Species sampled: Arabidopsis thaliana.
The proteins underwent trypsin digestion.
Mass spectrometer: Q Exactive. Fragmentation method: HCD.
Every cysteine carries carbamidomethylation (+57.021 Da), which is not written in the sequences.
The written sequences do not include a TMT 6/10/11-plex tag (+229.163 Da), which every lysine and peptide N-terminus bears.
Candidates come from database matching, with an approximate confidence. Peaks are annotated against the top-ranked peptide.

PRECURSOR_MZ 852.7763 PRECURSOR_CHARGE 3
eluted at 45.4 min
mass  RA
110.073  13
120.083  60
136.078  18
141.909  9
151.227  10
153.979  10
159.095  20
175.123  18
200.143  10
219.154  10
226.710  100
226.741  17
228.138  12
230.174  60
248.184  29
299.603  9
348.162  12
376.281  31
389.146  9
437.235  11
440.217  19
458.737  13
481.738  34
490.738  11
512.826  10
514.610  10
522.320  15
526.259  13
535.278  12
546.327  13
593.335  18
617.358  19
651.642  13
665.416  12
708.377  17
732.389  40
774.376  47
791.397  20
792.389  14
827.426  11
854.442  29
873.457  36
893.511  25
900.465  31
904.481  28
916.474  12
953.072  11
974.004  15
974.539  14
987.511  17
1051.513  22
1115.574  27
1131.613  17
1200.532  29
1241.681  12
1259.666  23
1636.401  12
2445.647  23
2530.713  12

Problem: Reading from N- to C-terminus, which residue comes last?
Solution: Arginine (R).

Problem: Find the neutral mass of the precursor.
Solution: 2555.307 Da, calculated as (m/z − 1.00728) × 3.

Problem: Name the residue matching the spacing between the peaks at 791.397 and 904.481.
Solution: They sit 113.084 apart, and that matches leucine or isoleucine (L/I) (residue mass 113.084).

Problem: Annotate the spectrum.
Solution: 175.123: y1 +R | 535.278: y4 +MQT | 791.397: y6 +QQ | 904.481: y7 +L | 1131.613: y9 +NL | 1259.666: y10 +Q | 546.327: b3 +QST | 617.358: b4 +A | 732.389: b5 +D | 1051.513: b8 +M(ox)TA | 774.376: y6-NH3 | 1241.681: y10-H2O | 916.474: b7-CH4SO | 987.511: b8-CH4SO | 120.083: imm(F) | 230.174: cleaved tag | 792.389: y6 iso1

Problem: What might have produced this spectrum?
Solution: QSTADM(ox)TAFVQNLLQQMQTR (99%)

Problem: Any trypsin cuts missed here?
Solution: No, none.

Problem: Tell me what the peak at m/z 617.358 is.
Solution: m/z 617.358, ion b4, the first 4 residues (QSTA), charge 1+.